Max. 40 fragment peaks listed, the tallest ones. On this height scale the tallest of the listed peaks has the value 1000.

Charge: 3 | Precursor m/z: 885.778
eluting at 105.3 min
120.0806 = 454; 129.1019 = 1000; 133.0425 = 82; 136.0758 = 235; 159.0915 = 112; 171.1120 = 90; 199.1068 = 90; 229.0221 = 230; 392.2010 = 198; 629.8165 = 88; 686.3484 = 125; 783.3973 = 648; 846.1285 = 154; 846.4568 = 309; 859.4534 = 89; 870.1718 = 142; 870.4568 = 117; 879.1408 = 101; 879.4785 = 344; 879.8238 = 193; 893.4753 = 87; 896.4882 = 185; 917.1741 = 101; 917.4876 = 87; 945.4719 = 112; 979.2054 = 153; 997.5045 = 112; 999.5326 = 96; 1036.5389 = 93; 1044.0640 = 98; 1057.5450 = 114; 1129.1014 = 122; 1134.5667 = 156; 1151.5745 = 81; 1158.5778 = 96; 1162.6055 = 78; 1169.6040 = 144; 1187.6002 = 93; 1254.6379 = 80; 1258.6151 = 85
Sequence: KDGNASGTTLLEALDC(cam)ILPPTRPTD
Posterior probability: 90%
Intensity explained: 28%
Bonds covered: 8 of 24
Residues the ladder does not order: K1-L10, L11-E12, L14-D15, C16-I17, P20-R22, P23-D25
Matched peaks: 133.0425 -> Imm-C(cam), 392.2010 -> y7++, 629.8165 -> b13++, 686.3484 -> y6+, 783.3973 -> y7+, 896.4882 -> y8+, 945.4719 -> b10+, 1151.5745 -> y10-H2O+, 1162.6055 -> b22++, 1169.6040 -> y10+, 1187.6002 -> b12+, 1258.6151 -> b13+

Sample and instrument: The sample was prepared from Homo sapiens. Sample details: material: frontal cortex; clinical group: Alzheimer's disease. Digestion: Lys-N. Note that the data were acquired on Orbitrap Eclipse with HCD fragmentation.